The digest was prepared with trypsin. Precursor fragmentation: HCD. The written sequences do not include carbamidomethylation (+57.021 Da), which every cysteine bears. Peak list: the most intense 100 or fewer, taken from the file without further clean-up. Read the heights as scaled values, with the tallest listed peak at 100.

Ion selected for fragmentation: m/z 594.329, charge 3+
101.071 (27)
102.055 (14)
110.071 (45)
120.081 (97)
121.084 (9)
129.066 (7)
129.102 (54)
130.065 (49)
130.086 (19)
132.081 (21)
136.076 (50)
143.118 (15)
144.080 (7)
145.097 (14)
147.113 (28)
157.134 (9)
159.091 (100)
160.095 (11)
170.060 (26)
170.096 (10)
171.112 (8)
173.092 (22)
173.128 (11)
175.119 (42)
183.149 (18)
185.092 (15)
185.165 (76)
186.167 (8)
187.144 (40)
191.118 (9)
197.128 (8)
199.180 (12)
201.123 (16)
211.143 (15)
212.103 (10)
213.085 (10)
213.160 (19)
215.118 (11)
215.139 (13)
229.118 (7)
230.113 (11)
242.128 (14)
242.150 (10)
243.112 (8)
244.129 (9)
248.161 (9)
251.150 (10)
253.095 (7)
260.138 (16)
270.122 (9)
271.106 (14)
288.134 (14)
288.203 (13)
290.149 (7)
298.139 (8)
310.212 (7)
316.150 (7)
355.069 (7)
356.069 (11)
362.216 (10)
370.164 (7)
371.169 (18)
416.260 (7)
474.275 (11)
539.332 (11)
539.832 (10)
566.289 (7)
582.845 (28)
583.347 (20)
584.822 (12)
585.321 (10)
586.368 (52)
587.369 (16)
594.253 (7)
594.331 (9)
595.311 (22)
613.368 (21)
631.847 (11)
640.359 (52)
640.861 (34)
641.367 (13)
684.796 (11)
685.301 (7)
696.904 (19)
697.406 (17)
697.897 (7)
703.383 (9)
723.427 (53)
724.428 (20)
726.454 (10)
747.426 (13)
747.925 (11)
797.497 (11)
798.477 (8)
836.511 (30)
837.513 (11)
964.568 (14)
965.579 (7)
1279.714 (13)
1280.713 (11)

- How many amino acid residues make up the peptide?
  15 residues long.

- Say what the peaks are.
  175.119 = y1, 288.203 = y2, 416.260 = y3, 586.368 = y5, 723.427 = y6, 362.216 = y6^2, 836.511 = y7, 964.568 = y8, 539.332 = y9^2, 582.845 = y10^2, 1279.714 = y11, 640.359 = y11^2, 696.904 = y12^2, 747.426 = y13^2, 288.134 = b2, 474.275 = y8-NH3^2, 631.847 = y11-NH3^2, 270.122 = b2-H2O, 371.169 = b3-H2O, 260.138 = a2, 594.331 = prec^3, 298.139 = int(LN(deam)S-H2O), 316.150 = int(LN(deam)S), 101.071 = immonium Q, 110.071 = immonium H, 159.091 = immonium W, 160.095 = immonium W isotope, 539.832 = y9^2 isotope, 583.347 = y10^2 isotope, 587.369 = y5 isotope, 640.861 = y11^2 isotope, 641.367 = y11^2 2nd isotope, 697.406 = y12^2 isotope, 724.428 = y6 isotope, 747.925 = y13^2 isotope, 837.513 = y7 isotope, 965.579 = y8 isotope, 1280.713 = y11 isotope

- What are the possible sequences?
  {"WTTLN(deam)SLQLHGLQLR": 0.99}

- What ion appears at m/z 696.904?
  Assignment for m/z 696.904: y12^2, i.e. the last 12 residues (LNSLQLHGLQLR), charge 2+.

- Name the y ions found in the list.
  y1, y2, y3, y5, y6, y7, y8, y9, y10, y11, y12 and y13.

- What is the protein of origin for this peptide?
  RNA cytosine C(5)-methyltransferase NSUN2 (NSUN2, Q08J23), residues 287 to 301.

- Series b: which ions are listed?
  b2.